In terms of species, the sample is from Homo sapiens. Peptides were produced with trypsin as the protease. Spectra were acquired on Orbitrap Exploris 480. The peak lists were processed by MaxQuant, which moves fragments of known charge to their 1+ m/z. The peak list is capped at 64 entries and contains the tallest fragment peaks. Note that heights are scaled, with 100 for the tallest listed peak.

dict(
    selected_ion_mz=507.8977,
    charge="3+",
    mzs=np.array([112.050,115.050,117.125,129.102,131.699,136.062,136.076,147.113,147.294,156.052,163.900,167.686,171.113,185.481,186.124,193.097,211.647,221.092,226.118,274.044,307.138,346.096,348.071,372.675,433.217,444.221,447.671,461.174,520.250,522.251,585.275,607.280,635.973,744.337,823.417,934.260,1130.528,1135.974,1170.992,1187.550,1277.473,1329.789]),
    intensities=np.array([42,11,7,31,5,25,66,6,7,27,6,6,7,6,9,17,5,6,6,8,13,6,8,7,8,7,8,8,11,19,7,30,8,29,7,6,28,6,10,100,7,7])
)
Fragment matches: y5 = 433.217, y6 = 520.250, y7 = 607.280, y8 = 744.337, y8 2+ = 372.675, y12 2+ = 522.251, y13 = 1130.528, y14 = 1187.550, b2 = 115.050, y14-H2O 2+ = 585.275, b6-H2O = 461.174, int(GK) = 186.124, int(GY-CO) = 193.097, int(GY) = 221.092, imm(Y) = 136.076
Call: GGGYGSGGGKHSSGGGSR [90%]
Modified residues: none | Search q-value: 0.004 | From protein: Keratin, type II cytoskeletal 2 epidermal (KRT2, P35908) | Position in protein: 586-603 | Species: Homo sapiens | Observed mass: 1520.671 Da | Specificity: one end was not made by the enzyme